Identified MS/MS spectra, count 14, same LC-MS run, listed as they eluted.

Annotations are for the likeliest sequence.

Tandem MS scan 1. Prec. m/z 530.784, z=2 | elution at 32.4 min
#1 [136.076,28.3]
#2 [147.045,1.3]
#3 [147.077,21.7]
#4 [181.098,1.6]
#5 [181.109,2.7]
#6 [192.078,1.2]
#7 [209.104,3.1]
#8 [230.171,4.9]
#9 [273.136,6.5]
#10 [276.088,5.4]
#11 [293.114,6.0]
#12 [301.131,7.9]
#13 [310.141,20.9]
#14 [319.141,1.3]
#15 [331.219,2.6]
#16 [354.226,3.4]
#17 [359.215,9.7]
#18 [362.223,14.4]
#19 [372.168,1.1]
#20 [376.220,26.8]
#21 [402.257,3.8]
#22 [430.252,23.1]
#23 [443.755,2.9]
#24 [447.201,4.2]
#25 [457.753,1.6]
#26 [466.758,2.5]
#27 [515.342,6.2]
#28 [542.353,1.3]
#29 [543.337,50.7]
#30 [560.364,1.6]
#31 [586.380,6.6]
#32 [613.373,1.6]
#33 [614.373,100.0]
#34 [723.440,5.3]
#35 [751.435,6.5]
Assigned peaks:
- y1+, 147.08
- y2+, 310.14
- y3+, 447.20
- b1+, 359.22
- b2+, 430.25
- b3+, 543.34
- b4+, 614.37
- b5+, 751.44
- b5++, 376.22
- b6++, 457.75
- y2-NH3+, 293.11
- a1+, 331.22
- a2+, 402.26
- a3+, 515.34
- a4+, 586.38
- a5+, 723.44
- internal AH-CO, 181.11
- internal AH, 209.10
- internal HY-CO, 273.14
- internal HY, 301.13
- internal AHY, 372.17
- Y immonium, 136.08
- tag ion, 230.17
Leading candidate: (tmt)-EALAHYQ
Confidence in the match: 99%
Molecular formula: C45[13C]4H74N11[15N]O14
Explained intensity: 90%
Bonds covered: 6 of 6

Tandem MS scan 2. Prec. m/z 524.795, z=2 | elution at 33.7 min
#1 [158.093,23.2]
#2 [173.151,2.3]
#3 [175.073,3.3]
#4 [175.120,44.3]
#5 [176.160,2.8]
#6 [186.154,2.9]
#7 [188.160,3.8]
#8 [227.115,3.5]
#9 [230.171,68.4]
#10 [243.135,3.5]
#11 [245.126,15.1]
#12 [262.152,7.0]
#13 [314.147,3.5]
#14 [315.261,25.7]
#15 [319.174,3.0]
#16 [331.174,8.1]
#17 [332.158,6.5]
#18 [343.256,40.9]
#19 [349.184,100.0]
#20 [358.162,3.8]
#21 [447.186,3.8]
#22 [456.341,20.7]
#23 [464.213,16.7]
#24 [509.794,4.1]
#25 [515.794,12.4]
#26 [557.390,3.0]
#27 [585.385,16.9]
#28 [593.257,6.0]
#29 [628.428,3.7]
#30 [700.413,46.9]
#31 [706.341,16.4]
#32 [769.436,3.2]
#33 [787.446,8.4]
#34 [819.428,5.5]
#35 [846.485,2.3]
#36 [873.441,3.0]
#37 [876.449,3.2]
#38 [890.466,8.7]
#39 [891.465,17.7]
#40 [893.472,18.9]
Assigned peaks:
- y1+, 175.12
- y2+, 262.15
- y3+, 349.18
- y4+, 464.21
- y5+, 593.26
- y6+, 706.34
- b1+, 343.26
- b2+, 456.34
- b3+, 585.39
- b4+, 700.41
- b5+, 787.45
- y1-NH3+, 158.09
- y2-NH3+, 245.13
- y3-H2O+, 331.17
- y3-NH3+, 332.16
- y4-NH3+, 447.19
- b5-H2O+, 769.44
- a1+, 315.26
- a3+, 557.39
- p-H2O++, 515.79
- internal SS, 175.07
- internal IE, 243.14
- internal IED, 358.16
- tag ion, 230.17
Leading candidate: (tmt)-IIEDSSR
Confidence in the match: 99%
Molecular formula: C41[13C]4H78N11[15N]O16
Explained intensity: 85%
Bonds covered: 6 of 6

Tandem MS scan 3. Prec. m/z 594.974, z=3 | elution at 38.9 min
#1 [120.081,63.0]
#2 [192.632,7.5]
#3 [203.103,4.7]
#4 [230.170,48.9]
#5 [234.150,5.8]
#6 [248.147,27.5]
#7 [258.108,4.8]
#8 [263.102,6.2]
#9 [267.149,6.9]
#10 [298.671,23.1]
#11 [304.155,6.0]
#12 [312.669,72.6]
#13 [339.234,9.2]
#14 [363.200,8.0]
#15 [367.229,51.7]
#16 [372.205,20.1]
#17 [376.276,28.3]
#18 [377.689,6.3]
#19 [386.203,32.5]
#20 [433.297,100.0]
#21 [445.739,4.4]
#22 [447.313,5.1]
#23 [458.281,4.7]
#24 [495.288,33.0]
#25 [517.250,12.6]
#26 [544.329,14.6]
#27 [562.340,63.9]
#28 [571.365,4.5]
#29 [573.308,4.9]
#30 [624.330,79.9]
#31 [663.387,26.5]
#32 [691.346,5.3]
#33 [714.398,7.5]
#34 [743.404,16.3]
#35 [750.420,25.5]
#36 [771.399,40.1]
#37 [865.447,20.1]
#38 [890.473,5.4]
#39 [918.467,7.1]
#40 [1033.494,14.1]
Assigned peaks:
- y1+, 376.28
- y2+, 433.30
- y3+, 562.34
- y4+, 663.39
- y5+, 750.42
- y6+, 865.45
- b1+, 367.23
- b2+, 495.29
- b2++, 248.15
- b3+, 624.33
- b3++, 312.67
- b4+, 771.40
- b4++, 386.20
- b5+, 918.47
- b6+, 1033.49
- b6++, 517.25
- y3-H2O+, 544.33
- b3-NH3++, 304.16
- b4-NH3++, 377.69
- a1+, 339.23
- a4+, 743.40
- a5+, 890.47
- internal QE, 258.11
- internal FD, 263.10
- F immonium, 120.08
- tag ion, 230.17
Leading candidate: (tmt)-HQEFFDSTEGK(tmt)
Confidence in the match: 99%
Molecular formula: C74[13C]8H121N17[15N]2O25
Explained intensity: 88%
Bonds covered: 10 of 10

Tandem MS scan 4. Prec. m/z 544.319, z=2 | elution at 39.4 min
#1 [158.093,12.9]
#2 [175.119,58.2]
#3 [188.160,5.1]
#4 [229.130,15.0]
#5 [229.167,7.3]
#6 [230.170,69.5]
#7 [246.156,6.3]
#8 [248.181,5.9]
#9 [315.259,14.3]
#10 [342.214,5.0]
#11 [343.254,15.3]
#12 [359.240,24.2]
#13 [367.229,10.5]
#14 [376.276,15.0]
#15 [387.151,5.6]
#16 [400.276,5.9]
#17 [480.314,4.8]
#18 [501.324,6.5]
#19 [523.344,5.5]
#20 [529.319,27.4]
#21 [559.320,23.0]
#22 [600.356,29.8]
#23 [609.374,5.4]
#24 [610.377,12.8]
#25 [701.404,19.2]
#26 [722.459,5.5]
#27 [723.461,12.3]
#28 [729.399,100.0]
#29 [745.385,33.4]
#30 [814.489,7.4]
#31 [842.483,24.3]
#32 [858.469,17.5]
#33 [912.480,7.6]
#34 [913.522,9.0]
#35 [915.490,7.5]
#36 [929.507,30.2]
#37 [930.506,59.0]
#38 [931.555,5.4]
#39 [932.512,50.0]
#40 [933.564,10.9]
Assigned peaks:
- y1+, 175.12
- y2+, 246.16
- y3+, 359.24
- y5+, 559.32
- y7+, 745.39
- b1+, 343.25
- b2+, 400.28
- b3+, 529.32
- b4+, 600.36
- b5+, 729.40
- b6+, 842.48
- b7+, 913.52
- y1-NH3+, 158.09
- y2-NH3+, 229.13
- y3-NH3+, 342.21
- a1+, 315.26
- a3+, 501.32
- a5+, 701.40
- a6+, 814.49
- internal GEAE, 387.15
- tag ion, 230.17
Leading candidate: (tmt)-LGEAEIAR
Confidence in the match: 99%
Molecular formula: C44[13C]4H83N12[15N]O15
Explained intensity: 65%
Bonds covered: 7 of 7

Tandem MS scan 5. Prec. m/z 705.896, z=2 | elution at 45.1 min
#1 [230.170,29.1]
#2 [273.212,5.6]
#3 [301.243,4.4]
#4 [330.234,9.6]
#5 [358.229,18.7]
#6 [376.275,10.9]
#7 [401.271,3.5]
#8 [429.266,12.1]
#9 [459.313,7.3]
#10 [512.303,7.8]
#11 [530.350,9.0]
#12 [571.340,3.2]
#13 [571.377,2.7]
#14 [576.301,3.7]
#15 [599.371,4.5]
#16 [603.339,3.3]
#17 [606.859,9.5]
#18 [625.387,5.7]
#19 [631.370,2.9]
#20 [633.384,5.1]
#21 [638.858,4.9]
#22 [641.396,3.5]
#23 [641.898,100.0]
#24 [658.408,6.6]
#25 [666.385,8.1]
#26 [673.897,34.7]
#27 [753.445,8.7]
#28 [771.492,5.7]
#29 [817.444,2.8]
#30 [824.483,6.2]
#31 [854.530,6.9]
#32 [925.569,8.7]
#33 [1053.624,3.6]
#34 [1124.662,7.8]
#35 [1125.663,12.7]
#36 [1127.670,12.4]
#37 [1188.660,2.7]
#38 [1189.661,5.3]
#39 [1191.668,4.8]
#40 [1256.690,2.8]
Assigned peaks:
- y1+, 376.28
- b1+, 358.23
- b2+, 429.27
- b3+, 576.30
- b5+, 817.44
- y2-CH4SO+, 459.31
- y3-CH4SO+, 530.35
- y4-CH4SO+, 658.41
- y5-CH4SO+, 771.49
- b3-CH4SO+, 512.30
- b4-CH4SO+, 625.39
- b5-CH4SO+, 753.45
- b6-CH4SO+, 824.48
- a1+, 330.23
- a2+, 401.27
- p-CH4SO++, 673.90
- tag ion, 230.17
Leading candidate: (tmt)-QAM(ox)LQAM(ox)K(tmt)
Confidence in the match: 99%
Molecular formula: C54[13C]8H109N13[15N]2O17S2
Explained intensity: 45%
Bonds covered: 5 of 7

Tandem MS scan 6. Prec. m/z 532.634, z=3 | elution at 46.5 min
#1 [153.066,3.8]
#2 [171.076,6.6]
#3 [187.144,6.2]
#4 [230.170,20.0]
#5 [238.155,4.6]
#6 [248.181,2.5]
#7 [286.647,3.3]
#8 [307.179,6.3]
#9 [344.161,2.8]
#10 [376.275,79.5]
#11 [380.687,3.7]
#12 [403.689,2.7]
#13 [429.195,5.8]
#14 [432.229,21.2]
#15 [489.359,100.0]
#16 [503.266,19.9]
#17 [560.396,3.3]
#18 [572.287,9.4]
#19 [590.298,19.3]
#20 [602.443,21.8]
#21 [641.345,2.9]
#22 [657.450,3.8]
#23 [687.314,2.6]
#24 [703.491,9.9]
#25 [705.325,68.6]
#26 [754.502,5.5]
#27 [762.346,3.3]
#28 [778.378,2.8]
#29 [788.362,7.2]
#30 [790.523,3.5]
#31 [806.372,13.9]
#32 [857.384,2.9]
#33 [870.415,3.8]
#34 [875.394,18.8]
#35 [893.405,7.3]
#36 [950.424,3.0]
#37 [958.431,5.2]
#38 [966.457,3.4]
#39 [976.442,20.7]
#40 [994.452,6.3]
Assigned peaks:
- y1+, 376.28
- y2+, 489.36
- y3+, 602.44
- y4+, 703.49
- y5+, 790.52
- b2+, 432.23
- b3+, 503.27
- b4+, 590.30
- b5+, 705.33
- b6+, 806.37
- b7+, 893.41
- b8+, 994.45
- b4-H2O+, 572.29
- b5-H2O+, 687.31
- b6-H2O+, 788.36
- b7-H2O+, 875.39
- b8-H2O+, 976.44
- a6+, 778.38
- a8+, 966.46
- tag ion, 230.17
Leading candidate: (tmt)-SDASDTSTLIK(tmt)
Confidence in the match: 99%
Molecular formula: C62[13C]8H120N14[15N]2O25
Explained intensity: 85%
Bonds covered: 9 of 10

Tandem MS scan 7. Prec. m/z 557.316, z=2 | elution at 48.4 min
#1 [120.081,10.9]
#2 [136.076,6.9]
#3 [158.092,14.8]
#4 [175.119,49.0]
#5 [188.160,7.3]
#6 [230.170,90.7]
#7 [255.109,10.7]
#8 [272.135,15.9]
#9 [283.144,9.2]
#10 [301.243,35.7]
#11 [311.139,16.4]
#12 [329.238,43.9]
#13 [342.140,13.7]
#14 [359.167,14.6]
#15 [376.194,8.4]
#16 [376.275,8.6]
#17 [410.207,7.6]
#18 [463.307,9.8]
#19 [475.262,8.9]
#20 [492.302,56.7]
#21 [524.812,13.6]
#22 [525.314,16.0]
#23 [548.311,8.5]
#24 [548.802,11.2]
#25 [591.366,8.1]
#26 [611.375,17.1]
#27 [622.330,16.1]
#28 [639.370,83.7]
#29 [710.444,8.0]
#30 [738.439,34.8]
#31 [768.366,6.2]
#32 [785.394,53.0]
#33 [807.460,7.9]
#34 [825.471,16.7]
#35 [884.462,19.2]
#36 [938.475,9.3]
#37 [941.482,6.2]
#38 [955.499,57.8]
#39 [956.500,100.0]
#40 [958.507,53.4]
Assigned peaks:
- y1+, 175.12
- y3+, 376.19
- y4+, 475.26
- y5+, 622.33
- y6+, 785.39
- b1+, 329.24
- b2+, 492.30
- b3+, 639.37
- b4+, 738.44
- b5+, 825.47
- y1-NH3+, 158.09
- y2-NH3+, 272.14
- y3-NH3+, 359.17
- y6-NH3+, 768.37
- b5-H2O+, 807.46
- a1+, 301.24
- a3+, 611.38
- a4+, 710.44
- p-H2O++, 548.31
- p-NH3++, 548.80
- internal YF-CO, 283.14
- internal YF, 311.14
- internal YFV, 410.21
- F immonium, 120.08
- Y immonium, 136.08
- tag ion, 230.17
Leading candidate: (tmt)-VYFVSNR
Confidence in the match: 99%
Molecular formula: C49[13C]4H81N12[15N]O13
Explained intensity: 66%
Bonds covered: 6 of 6

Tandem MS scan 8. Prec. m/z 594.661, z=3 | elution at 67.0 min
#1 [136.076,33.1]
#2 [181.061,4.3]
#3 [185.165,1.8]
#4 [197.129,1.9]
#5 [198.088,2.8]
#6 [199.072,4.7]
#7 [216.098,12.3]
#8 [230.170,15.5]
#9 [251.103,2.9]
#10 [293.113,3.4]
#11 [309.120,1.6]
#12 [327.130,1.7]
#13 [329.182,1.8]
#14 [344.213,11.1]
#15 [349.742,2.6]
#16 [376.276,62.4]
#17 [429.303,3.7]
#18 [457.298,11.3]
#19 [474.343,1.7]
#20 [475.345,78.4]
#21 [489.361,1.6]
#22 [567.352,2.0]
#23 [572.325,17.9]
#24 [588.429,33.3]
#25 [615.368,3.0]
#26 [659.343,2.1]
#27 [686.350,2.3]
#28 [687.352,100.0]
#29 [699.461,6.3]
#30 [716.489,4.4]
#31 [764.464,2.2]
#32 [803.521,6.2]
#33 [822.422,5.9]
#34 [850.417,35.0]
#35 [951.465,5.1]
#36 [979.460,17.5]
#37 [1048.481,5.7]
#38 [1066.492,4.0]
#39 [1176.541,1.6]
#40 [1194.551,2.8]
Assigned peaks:
- y1+, 376.28
- y2+, 475.35
- y3+, 588.43
- y4+, 716.49
- y5+, 803.52
- b1+, 344.21
- b2+, 457.30
- b3+, 572.33
- b4+, 687.35
- b5+, 850.42
- b6+, 979.46
- b7+, 1066.49
- b8+, 1194.55
- y4-NH3+, 699.46
- b7-H2O+, 1048.48
- b8-H2O+, 1176.54
- a2+, 429.30
- a5+, 822.42
- a6+, 951.47
- internal SQ-H2O, 198.09
- internal SQ, 216.10
- internal YE, 293.11
- internal SQL, 329.18
- Y immonium, 136.08
- tag ion, 230.17
Leading candidate: (tmt)-NIDDYESQLVK(tmt)
Confidence in the match: 99%
Molecular formula: C73[13C]8H130N16[15N]2O26
Explained intensity: 93%
Bonds covered: 10 of 10

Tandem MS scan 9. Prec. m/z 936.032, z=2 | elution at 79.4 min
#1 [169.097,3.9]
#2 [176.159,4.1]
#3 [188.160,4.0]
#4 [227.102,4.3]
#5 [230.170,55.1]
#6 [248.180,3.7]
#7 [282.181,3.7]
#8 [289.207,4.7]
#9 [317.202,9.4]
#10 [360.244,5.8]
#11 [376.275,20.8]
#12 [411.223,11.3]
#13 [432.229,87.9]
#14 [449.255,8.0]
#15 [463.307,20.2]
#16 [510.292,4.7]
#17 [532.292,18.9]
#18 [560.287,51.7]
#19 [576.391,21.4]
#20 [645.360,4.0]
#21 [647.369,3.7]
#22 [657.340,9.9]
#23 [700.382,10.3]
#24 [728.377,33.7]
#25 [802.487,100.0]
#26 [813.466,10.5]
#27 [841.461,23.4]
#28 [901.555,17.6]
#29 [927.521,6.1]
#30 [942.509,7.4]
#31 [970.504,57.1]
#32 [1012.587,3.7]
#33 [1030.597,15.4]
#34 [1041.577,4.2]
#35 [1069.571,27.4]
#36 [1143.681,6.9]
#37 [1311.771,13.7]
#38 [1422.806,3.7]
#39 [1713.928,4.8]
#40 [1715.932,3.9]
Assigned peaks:
- y1+, 376.28
- y2+, 463.31
- y3+, 576.39
- y5+, 802.49
- y6+, 901.56
- y7+, 1030.60
- y8+, 1143.68
- y10+, 1311.77
- b1+, 317.20
- b2+, 432.23
- b3+, 560.29
- b4+, 657.34
- b5+, 728.38
- b6+, 841.46
- b7+, 970.50
- b8+, 1069.57
- y7-H2O+, 1012.59
- y11-NH3+, 1422.81
- a1+, 289.21
- a3+, 532.29
- a5+, 700.38
- a6+, 813.47
- a7+, 942.51
- a8+, 1041.58
- p-NH3++, 927.52
- internal PA, 169.10
- internal PE, 227.10
- internal PAI, 282.18
- internal PAIE, 411.22
- internal PAIEV, 510.29
- tag ion, 230.17
Leading candidate: (tmt)-SDQPAIEVPELSK(tmt)
Confidence in the match: 99%
Molecular formula: C77[13C]8H141N17[15N]2O27
Explained intensity: 94%
Bonds covered: 11 of 12

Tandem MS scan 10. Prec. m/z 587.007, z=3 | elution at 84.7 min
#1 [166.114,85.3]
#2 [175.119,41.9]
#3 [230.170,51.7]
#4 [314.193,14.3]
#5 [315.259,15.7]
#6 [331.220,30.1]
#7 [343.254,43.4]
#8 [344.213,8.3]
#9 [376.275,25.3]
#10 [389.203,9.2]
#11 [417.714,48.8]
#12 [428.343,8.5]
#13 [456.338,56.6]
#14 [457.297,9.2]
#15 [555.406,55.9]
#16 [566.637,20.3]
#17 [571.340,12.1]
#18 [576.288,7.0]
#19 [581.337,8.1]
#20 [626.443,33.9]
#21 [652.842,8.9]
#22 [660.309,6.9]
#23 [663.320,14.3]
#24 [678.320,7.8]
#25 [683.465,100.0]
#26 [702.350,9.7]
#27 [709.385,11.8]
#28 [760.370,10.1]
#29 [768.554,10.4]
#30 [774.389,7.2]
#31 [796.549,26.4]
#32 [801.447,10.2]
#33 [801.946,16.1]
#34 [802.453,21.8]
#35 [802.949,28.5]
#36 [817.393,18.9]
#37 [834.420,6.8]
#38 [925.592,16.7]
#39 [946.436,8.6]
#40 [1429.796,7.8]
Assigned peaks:
- y1+, 175.12
- y2+, 331.22
- y2++, 166.11
- y6++, 389.20
- y7+, 834.42
- y7++, 417.71
- b1+, 343.25
- b2+, 456.34
- b3+, 555.41
- b4+, 626.44
- b5+, 683.47
- b6+, 796.55
- b7+, 925.59
- y2-NH3+, 314.19
- y4-NH3+, 576.29
- y5-NH3+, 663.32
- y6-NH3+, 760.37
- y7-NH3+, 817.39
- y8-NH3+, 946.44
- a1+, 315.26
- a2+, 428.34
- a6+, 768.55
- tag ion, 230.17
Leading candidate: (tmt)-LIVAGLEGPSFDRR
Confidence in the match: 99%
Molecular formula: C76[13C]4H132N21[15N]O22
Explained intensity: 76%
Bonds covered: 10 of 13

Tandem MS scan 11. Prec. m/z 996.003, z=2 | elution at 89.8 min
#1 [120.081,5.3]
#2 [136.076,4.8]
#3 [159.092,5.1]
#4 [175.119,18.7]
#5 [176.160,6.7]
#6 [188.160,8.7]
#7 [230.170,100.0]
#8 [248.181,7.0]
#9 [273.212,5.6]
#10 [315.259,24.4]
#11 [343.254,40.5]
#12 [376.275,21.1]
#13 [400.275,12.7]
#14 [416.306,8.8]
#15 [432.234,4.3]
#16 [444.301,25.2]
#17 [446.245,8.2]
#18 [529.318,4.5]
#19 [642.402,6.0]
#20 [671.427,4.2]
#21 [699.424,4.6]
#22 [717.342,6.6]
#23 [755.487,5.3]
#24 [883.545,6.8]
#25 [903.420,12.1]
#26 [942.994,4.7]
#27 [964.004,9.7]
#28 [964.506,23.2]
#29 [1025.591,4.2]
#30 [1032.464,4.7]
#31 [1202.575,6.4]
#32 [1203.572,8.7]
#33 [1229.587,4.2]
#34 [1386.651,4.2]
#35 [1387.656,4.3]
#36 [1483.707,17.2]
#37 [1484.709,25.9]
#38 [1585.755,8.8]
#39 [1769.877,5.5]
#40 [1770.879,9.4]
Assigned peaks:
- y1+, 175.12
- y3+, 432.23
- y6+, 717.34
- y7+, 903.42
- y8+, 1032.46
- b1+, 343.25
- b2+, 444.30
- b5+, 699.42
- y12-CH4SO+, 1386.65
- y13-CH4SO+, 1483.71
- a1+, 315.26
- a2+, 416.31
- a5+, 671.43
- p-CH4SO++, 964.00
- W immonium, 159.09
- tag ion, 230.17
- y12-CH4SO+ isotope, 1387.66
- y13-CH4SO+ isotope, 1484.71
Leading candidate: (tmt)-LTPGTM(ox)IEWGNNWAR
Confidence in the match: 99%
Molecular formula: C86[13C]4H136N23[15N]O25S
Explained intensity: 64%
Bonds covered: 8 of 14

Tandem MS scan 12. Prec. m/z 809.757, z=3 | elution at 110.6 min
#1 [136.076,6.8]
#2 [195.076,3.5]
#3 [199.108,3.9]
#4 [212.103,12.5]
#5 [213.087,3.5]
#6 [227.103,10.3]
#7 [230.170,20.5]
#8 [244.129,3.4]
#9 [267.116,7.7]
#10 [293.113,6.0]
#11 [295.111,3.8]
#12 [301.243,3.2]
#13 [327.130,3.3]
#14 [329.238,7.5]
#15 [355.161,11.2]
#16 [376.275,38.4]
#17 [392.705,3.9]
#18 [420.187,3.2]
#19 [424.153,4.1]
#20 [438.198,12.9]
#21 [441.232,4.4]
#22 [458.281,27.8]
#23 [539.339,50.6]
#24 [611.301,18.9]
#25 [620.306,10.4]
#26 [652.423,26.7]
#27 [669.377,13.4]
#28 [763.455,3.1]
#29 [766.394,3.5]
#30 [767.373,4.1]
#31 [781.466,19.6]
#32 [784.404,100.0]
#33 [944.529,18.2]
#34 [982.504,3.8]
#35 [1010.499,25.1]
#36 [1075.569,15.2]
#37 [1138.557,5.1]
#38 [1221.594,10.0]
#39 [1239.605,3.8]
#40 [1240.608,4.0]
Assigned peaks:
- y1+, 376.28
- y2+, 539.34
- y3+, 652.42
- y4+, 781.47
- y5+, 944.53
- y6+, 1075.57
- b1+, 329.24
- b2+, 458.28
- b4+, 669.38
- b5+, 784.40
- b7+, 1010.50
- b8+, 1138.56
- b9+, 1239.61
- y4-H2O+, 763.46
- b5-H2O+, 766.39
- b5-NH3+, 767.37
- b9-H2O+, 1221.59
- a1+, 301.24
- a7+, 982.50
- internal EP-CO, 199.11
- internal PN, 212.10
- internal DP, 213.09
- internal EP, 227.10
- internal MY-CO, 267.12
- internal YE, 293.11
- internal MY, 295.11
- internal PND, 327.13
- internal PEQ, 355.16
- internal MYE, 424.15
- Y immonium, 136.08
- tag ion, 230.17
- b9+ isotope, 1240.61
Leading candidate: (tmt)-VEPNDPEQTIMYELYK(tmt)
Confidence in the match: 99%
Molecular formula: C104[13C]8H173N21[15N]2O34S
Explained intensity: 89%
Bonds covered: 13 of 15

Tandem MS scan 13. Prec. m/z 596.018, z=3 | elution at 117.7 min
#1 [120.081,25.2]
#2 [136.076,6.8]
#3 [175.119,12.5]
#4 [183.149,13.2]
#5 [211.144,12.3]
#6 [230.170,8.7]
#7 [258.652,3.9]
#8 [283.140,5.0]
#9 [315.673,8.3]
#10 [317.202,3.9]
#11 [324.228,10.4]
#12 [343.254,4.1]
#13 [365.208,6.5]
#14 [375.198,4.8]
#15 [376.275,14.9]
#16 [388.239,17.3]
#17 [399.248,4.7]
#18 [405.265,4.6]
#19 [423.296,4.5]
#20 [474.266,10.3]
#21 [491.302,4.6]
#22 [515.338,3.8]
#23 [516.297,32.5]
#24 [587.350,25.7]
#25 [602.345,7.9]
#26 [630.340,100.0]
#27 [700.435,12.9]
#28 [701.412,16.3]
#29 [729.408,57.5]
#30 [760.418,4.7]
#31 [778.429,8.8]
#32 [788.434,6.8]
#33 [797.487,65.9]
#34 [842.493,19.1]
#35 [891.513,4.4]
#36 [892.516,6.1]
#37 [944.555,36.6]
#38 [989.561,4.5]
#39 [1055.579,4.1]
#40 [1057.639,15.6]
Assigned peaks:
- y1+, 175.12
- y3+, 375.20
- y4+, 474.27
- y5+, 587.35
- y6+, 700.44
- y7+, 797.49
- y7++, 399.25
- y8+, 944.56
- y9+, 1057.64
- b1+, 317.20
- b2+, 388.24
- b3+, 516.30
- b4+, 630.34
- b5+, 729.41
- b6+, 842.49
- b7+, 989.56
- a4+, 602.35
- a5+, 701.41
- internal PI-CO, 183.15
- internal PI, 211.14
- internal PIL, 324.23
- internal PILV, 423.30
- F immonium, 120.08
- tag ion, 230.17
Leading candidate: (tmt)-SAQNVIFPILVAER
Confidence in the match: 99%
Molecular formula: C79[13C]4H137N20[15N]O22
Explained intensity: 84%
Bonds covered: 12 of 13

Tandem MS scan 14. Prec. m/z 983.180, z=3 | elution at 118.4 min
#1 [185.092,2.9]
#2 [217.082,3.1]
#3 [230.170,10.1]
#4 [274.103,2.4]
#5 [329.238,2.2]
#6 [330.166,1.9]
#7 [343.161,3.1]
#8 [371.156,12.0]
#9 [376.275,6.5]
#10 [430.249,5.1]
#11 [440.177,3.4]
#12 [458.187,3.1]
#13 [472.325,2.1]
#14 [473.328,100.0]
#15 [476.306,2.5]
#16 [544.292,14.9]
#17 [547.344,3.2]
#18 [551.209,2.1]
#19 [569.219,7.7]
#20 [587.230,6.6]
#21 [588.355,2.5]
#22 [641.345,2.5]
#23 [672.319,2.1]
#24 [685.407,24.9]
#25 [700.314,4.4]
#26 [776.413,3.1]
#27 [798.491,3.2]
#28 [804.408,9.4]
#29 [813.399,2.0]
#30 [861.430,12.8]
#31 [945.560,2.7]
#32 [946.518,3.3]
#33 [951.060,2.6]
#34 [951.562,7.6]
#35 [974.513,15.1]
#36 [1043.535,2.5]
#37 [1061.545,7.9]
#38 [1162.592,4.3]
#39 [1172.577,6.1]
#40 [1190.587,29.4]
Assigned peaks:
- y1+, 376.28
- y2+, 473.33
- y3+, 588.36
- y4+, 685.41
- y5+, 798.49
- y6+, 945.56
- b2+, 430.25
- b3+, 544.29
- b4+, 641.35
- b5+, 804.41
- b6+, 861.43
- b7+, 974.51
- b8+, 1061.55
- b9+, 1190.59
- b8-H2O+, 1043.54
- b9-H2O+, 1172.58
- a5+, 776.41
- a7+, 946.52
- a9+, 1162.59
- internal PS, 185.09
- internal SE, 217.08
- internal SGE, 274.10
- internal LSE, 330.17
- internal EPSG, 371.16
- internal PSGES, 458.19
- internal PSGESE, 587.23
- tag ion, 230.17
Leading candidate: (tmt)-AENPYGLSEPSGESELLFIPDPK(tmt)
Confidence in the match: 99%
Molecular formula: C128[13C]8H209N27[15N]2O43
Explained intensity: 87%
Bonds covered: 14 of 22

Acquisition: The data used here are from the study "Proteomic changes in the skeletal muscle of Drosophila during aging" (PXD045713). The sample analysed here came from Drosophila melanogaster. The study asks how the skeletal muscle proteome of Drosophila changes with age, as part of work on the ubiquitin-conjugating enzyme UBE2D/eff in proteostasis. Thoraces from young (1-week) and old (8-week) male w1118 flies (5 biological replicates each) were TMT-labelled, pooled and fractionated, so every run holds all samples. Conditions of this sample: run type: fraction series; strain: w1118; material: thorax (skeletal muscle), male; mixed conditions: age 1 week and 8 weeks; fraction: 9. Enzyme: trypsin. MS2 spectra: HCD, acquired on Orbitrap Fusion.